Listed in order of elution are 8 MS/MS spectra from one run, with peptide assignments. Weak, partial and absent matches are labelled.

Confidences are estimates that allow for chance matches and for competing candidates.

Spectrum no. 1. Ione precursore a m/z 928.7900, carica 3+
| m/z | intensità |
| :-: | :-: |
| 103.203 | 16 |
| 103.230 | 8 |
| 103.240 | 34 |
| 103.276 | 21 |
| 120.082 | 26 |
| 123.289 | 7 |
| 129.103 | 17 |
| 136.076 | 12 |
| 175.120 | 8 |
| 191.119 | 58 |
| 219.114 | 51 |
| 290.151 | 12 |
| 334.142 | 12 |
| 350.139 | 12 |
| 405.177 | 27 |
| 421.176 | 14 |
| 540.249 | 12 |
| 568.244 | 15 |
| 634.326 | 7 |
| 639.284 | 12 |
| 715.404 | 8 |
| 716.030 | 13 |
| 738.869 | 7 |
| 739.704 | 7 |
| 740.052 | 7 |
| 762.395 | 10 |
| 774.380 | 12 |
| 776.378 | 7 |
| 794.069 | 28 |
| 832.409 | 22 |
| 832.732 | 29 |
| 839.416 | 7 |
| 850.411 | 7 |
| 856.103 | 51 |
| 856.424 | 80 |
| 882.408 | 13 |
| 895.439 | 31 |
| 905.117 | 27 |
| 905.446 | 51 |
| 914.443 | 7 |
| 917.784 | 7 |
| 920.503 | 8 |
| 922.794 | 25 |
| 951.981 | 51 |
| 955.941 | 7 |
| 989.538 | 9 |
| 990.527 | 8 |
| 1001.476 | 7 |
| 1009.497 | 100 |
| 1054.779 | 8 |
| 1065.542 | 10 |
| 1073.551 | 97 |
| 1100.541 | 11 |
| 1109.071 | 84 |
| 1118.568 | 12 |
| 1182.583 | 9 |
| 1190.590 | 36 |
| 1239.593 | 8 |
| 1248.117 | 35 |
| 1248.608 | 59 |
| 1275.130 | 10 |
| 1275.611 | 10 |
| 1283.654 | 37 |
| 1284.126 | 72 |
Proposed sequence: AFADYAKDLNQASRDENIQK(+42.01)AMSR (0.99)
Error: +6.6 ppm
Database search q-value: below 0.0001
Fragment annotation:
- 120.082: F immonium
- 136.076: Y immonium
- 175.120: y1+
- 191.119: a2+
- 219.114: b2+
- 290.151: b3+
- 334.142: int(FAD)
- 350.139: int(ADY)
- 405.177: b4+
- 421.176: int(ADYA)
- 540.249: a5+
- 568.244: b5+
- 634.326: y5+
- 639.284: b6+
- 738.869: y12++
- 762.395: y6+
- 774.380: y13++
- 776.378: b14++
- 832.409: y21+++
- 882.408: b8+
- 895.439: y15++
- 922.794: prec-H2O+++
- 951.981: y16++
- 989.538: y8+
- 1009.497: y17++
- 1073.551: y18++
- 1100.541: y9-H2O+
- 1109.071: y19++
- 1118.568: y9+
- 1190.590: y20++
- 1239.593: y21-NH3++
- 1248.117: y21++
- 1275.130: y22-NH3++

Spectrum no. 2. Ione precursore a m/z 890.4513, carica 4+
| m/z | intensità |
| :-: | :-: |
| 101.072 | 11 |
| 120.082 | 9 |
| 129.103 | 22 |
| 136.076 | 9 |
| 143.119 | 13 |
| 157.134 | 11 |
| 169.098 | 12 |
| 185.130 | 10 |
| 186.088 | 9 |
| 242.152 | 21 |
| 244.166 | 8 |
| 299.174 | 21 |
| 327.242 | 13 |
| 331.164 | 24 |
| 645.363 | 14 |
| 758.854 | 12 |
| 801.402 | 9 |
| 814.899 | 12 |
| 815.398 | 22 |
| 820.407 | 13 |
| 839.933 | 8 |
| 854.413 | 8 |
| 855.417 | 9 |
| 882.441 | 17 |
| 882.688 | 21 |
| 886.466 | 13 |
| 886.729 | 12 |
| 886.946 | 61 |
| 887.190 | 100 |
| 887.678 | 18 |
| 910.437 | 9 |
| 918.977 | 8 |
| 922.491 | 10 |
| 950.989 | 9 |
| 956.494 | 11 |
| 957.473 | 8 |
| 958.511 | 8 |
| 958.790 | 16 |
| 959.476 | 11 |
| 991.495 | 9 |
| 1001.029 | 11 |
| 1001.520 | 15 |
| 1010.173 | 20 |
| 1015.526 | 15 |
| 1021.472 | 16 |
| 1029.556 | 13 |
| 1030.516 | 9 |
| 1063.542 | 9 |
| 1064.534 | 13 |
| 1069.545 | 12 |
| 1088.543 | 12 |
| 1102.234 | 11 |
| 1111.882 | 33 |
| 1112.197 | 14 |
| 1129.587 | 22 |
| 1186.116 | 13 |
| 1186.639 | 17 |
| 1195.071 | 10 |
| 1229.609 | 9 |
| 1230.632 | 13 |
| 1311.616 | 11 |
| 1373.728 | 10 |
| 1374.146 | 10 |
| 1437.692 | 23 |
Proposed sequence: no peptide assigned

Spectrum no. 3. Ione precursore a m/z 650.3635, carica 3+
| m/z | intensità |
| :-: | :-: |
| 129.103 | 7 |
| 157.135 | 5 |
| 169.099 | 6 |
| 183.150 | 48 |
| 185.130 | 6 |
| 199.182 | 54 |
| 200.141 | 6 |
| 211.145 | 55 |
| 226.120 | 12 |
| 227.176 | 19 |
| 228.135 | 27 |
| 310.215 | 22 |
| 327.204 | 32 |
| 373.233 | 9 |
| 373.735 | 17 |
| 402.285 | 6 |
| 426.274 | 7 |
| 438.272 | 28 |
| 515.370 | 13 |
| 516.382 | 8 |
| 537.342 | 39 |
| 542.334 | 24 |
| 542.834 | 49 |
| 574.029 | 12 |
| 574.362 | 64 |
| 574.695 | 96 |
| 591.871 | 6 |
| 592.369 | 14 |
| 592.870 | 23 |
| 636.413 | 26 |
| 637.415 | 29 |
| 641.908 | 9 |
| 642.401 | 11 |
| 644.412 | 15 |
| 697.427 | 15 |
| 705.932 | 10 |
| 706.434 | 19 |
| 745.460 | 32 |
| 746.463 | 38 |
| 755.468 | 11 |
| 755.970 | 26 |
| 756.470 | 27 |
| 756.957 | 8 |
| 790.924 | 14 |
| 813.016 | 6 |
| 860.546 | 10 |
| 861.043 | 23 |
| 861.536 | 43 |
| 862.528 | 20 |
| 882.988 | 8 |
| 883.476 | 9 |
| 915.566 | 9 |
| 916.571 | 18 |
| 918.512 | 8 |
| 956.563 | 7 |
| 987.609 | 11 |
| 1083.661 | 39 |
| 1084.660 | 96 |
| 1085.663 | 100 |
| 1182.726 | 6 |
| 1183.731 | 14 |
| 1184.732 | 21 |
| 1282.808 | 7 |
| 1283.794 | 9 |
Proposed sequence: IAALSGWNPYFLTALRR (0.30)
Fragment annotation:
- 157.135: a2+
- 185.130: b2+
- 438.272: b5-H2O+
- 790.924: y13++
- 882.988: y15++
- 918.512: y16++
Probable co-eluting peptide: LLPLVQVVPAGITEIVRK (3+), giving b2+ 227.176, y3+ 402.285, y4+ 515.370, y5+ 644.412, y6+ 745.460, y8+ 915.566, y11+ 1182.726

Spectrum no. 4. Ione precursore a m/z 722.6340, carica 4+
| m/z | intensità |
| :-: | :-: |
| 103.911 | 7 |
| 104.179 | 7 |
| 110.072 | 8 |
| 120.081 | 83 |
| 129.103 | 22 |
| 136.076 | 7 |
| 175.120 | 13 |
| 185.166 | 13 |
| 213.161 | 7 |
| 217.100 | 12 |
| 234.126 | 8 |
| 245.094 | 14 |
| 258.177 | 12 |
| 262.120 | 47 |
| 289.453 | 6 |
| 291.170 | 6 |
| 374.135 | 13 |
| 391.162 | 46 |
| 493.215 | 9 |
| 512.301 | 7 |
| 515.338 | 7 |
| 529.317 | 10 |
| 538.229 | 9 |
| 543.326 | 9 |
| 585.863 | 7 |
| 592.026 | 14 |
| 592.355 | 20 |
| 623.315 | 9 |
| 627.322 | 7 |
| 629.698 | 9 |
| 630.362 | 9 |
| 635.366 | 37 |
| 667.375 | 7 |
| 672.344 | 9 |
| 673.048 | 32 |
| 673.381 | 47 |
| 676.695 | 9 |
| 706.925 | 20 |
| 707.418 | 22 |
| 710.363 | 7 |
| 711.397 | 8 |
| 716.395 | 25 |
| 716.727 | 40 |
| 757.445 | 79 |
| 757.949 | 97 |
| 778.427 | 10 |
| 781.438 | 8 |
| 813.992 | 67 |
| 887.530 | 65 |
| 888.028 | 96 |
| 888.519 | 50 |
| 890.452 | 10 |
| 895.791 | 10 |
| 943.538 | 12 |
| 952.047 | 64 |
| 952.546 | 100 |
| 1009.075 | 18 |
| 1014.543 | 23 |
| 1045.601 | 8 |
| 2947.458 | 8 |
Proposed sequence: unidentified

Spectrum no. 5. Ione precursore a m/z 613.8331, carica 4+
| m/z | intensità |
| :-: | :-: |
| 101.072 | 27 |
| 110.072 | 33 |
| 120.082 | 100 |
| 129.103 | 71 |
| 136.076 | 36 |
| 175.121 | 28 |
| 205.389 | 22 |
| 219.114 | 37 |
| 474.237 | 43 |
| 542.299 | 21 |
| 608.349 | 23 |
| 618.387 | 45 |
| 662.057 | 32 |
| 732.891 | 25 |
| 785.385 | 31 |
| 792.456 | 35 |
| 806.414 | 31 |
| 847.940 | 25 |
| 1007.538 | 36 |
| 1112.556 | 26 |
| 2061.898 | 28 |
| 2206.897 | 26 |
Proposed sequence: unknown

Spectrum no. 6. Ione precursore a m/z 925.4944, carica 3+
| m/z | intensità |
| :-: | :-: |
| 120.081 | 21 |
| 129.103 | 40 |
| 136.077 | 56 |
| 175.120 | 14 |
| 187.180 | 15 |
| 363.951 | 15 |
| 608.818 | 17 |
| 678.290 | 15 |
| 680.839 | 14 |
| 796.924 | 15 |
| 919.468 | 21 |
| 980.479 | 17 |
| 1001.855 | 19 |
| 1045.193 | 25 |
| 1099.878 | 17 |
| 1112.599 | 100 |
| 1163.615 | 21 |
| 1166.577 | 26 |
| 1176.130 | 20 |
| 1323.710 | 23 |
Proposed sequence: unidentified

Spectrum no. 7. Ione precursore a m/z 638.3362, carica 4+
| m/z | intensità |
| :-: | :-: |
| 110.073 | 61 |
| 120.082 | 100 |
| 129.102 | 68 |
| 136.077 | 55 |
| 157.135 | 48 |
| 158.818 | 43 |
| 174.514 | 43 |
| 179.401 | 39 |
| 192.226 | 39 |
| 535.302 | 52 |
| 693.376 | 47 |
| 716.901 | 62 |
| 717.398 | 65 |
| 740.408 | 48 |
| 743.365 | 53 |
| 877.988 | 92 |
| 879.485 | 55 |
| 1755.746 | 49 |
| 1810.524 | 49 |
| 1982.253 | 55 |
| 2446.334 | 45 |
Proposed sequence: no peptide assigned

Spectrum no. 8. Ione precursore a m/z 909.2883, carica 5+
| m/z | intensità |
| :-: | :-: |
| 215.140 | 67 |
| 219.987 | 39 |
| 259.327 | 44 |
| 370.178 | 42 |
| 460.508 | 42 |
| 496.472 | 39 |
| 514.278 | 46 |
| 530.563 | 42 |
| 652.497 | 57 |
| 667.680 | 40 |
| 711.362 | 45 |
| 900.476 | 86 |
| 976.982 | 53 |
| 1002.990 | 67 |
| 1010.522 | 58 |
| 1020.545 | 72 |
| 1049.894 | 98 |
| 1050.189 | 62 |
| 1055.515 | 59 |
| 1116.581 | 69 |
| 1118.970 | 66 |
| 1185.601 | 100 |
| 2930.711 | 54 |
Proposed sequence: unknown

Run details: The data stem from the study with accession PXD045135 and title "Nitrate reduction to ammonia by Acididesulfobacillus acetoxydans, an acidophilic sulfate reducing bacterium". Sample organism: Acididesulfobacillus acetoxydans. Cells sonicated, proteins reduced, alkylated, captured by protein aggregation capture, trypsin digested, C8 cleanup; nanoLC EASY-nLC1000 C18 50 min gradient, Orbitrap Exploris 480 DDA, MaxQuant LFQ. Sample details: strain: DSM 29876; material: cells; medium: anoxic basal medium with glycerol and yeast extract; time: mid-exponential phase; treatment: nitrate as electron acceptor (20 mM nitrate). Peptides were generated by digestion with trypsin. Instrument used: Orbitrap Exploris 480. Fragmentation used: HCD.